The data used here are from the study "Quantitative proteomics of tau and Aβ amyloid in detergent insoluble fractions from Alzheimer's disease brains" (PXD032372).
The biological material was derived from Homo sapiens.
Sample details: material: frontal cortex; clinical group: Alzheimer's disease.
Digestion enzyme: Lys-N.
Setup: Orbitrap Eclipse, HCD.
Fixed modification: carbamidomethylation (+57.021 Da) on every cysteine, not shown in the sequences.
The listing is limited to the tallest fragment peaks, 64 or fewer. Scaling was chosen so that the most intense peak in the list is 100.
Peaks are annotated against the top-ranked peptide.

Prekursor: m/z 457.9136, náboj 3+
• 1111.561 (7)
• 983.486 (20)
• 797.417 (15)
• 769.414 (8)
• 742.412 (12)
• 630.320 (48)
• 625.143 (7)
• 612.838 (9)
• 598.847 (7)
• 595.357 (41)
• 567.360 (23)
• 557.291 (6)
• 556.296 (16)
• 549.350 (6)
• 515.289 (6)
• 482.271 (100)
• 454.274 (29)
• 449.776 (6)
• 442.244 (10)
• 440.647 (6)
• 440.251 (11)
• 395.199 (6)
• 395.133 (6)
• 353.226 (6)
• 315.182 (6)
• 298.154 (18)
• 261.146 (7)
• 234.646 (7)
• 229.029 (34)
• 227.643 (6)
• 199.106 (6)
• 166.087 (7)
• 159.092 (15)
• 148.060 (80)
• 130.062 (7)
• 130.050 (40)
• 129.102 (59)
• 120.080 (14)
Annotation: 148.060 y1 | 261.146 y2 | 742.412 y6 | 315.182 b2 | 515.289 b4 | 630.320 b5 | 442.244 b7^2+ | 556.296 b9^2+ | 612.838 b10^2+ | 130.050 y1-18 | 298.154 b2-17 | 353.226 int. PRV | 482.271 int. LDPR | 595.357 int. PRVEL | 159.092 Imm-W
Peptide call: KWSLDPRVELE
Certainty: high, 99%
Chemical formula: C62H98N16O19
Theoretical neutral mass: 1370.7194 Da
Error: -0.3 ppm
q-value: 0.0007
Source protein: Limbic system-associated membrane protein (LSAMP, Q13449)
Taxon: Homo sapiens
Neutral mass: 1370.719 Da
Stretches of unproven order: K1-W2, S3-L4, P6-R7, V8-E9